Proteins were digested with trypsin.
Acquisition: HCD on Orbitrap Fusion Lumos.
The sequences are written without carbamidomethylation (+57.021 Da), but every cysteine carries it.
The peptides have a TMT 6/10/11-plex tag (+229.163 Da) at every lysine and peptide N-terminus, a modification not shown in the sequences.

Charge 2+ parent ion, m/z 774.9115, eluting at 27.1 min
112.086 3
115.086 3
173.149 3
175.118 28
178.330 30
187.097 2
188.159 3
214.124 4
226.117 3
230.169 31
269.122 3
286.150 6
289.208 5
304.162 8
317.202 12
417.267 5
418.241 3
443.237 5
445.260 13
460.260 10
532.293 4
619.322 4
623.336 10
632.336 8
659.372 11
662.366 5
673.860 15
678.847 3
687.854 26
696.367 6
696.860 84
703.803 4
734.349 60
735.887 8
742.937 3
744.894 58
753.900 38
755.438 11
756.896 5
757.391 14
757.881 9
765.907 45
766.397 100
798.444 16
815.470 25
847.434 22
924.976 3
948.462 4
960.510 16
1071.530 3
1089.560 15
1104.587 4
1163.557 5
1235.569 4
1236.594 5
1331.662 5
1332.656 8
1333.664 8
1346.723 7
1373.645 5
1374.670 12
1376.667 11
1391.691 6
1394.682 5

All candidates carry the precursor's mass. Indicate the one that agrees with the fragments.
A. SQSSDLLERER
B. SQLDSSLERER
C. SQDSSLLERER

Answer: A

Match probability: 0.99
Peak labels:
- 766.397: p-NH3²⁺
- 734.349: b5
- 765.907: p-H2O²⁺
- 230.169: tag ion
- 175.118: y1
- 687.854: b10²⁺
- 815.470: y6
- 847.434: b6
- 798.444: y6-NH3
- 960.510: b7
- 1089.560: b8
- 445.260: b2
- 317.202: b1
- 623.336: b9²⁺
- 460.260: y3
- 304.162: y2
- 286.150: y2-H2O
- 289.208: a1
- 417.267: a2
- 443.237: y3-NH3
- 619.322: b4
- 532.293: b3
- 678.847: b10-H2O²⁺
- 112.086: imm. R-NH3